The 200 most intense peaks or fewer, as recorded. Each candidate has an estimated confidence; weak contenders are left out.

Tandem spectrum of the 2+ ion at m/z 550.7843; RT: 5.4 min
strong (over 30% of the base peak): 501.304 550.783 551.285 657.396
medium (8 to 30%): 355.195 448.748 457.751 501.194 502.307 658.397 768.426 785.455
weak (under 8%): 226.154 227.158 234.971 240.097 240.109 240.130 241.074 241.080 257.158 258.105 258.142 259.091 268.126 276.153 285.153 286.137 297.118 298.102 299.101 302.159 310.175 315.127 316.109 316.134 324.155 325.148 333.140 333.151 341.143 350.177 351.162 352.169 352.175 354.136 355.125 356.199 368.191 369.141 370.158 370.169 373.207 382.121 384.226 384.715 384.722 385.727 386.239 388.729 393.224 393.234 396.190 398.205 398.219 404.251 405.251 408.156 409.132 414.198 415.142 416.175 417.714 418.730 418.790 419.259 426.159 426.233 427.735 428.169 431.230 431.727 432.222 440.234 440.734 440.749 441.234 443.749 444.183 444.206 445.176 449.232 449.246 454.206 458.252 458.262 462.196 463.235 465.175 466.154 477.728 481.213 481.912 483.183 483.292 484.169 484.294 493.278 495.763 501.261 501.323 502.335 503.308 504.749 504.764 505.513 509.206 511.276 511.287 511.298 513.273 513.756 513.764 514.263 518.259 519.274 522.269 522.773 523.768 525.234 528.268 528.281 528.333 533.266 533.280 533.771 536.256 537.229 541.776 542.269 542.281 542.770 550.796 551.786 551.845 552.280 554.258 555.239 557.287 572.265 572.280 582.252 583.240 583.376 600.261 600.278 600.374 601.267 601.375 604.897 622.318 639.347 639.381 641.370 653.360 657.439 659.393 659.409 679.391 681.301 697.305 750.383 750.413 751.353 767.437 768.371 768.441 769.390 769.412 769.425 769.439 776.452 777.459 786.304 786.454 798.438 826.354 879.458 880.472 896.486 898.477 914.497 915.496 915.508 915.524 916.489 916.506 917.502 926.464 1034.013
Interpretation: GEEQGVPKEK - confident, 99%
Modified residues: none | Formula: C46H77N13O18 | Monoisotopic mass: 1099.5510 Da | Error: +2.8 ppm | Share of listed intensity explained: 70% | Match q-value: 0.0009 | Order not fixed by the main ion series: none
Peak annotations:
226.154 int. PK
227.158 int. PK M+1
258.142 y2-H2O
259.091 int. EE
276.153 y2
298.102 b3-H2O
316.109 b3
355.195 int. PKE
356.199 int. PKE M+1
384.226 y7-H2O(2+)
384.715 y7-NH3(2+)
386.239 y3-H2O
393.234 y7(2+)
404.251 y3
405.251 y3 M+1
414.198 int. EQGV
426.159 b4-H2O
448.748 y8-H2O(2+)
449.232 y8-NH3(2+)
449.246 y8-H2O(2+) M+1
457.751 y8(2+)
458.252 y8(2+) M+1
477.728 b9(2+)
483.183 b5-H2O
483.292 y4-H2O
484.169 b5-NH3
484.294 y4-H2O M+1
501.194 b5
501.304 y4
502.307 y4 M+1
503.308 y4 M+2
513.273 y9-H2O(2+)
513.756 y9-NH3(2+)
522.269 y9(2+)
522.773 y9(2+) M+1
541.776 parent-H2O(2+)
542.269 parent-NH3(2+)
542.770 parent-NH3(2+) M+1
550.783 parent(2+)
551.285 parent(2+) M+1
551.786 parent(2+) M+2
572.265 a6
582.252 b6-H2O
583.240 b6-NH3
600.261 b6
600.374 y5
601.267 b6 M+1
639.381 y6-H2O
657.396 y6
658.397 y6 M+1
697.305 b7
767.437 y7-H2O
768.426 y7-NH3
768.441 y7-H2O M+1
785.455 y7
786.454 y7 M+1
896.486 y8-H2O
914.497 y8
915.496 y8 M+1
915.508 y8 M+1

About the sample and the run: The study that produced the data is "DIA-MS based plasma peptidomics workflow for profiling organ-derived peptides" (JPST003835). The sample derives from Mus musculus. Sample details: material: kidney; extract: endogenous peptide extract. Prep note: protease digestion skipped. For these measurements the instrument was timsTOF HT.